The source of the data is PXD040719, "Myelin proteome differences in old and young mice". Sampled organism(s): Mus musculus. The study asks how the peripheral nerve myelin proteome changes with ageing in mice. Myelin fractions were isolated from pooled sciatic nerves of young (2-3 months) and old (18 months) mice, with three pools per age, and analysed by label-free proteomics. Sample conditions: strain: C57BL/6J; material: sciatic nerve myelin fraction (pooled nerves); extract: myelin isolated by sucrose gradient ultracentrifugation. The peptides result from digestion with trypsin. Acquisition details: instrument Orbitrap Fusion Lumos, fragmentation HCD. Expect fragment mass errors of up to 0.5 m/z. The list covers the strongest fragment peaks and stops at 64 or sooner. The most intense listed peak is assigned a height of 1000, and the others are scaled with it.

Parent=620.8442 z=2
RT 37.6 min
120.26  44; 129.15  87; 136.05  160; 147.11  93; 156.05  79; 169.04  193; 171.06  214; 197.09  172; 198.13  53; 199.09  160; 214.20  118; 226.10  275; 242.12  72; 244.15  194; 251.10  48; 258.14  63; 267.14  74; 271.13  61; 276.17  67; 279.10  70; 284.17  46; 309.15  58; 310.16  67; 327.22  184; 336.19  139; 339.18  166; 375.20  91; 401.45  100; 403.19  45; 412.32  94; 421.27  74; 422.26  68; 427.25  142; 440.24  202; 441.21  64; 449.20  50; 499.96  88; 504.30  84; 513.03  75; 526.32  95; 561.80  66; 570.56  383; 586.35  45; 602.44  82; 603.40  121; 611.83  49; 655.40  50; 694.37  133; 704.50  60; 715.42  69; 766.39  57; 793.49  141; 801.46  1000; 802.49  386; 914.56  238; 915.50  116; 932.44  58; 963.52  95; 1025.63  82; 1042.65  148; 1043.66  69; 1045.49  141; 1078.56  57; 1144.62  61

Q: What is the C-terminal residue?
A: Lysine, K.

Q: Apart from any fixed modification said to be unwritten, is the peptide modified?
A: The answer is no.

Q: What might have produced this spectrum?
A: TPQLPTVEVEK
Confidence: 0.99

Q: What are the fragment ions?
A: 147.11: y1; 276.17: y2; 375.20: y3; 504.30: y4; 603.40: y5; 704.50: y6; 801.46: y7; 401.45: y7(2+); 914.56: y8; 1042.65: y9; 570.56: y10(2+); 199.09: b2; 327.22: b3; 440.24: b4; 129.15: y1-H2O; 258.14: y2-H2O; 586.35: y5-NH3; 1025.63: y9-NH3; 309.15: b3-H2O; 310.16: b3-NH3; 171.06: a2; 412.32: a4; 611.83: parent-H2O(2+); 441.21: b4 13C; 802.49: y7 13C; 915.50: y8 13C; 1043.66: y9 13C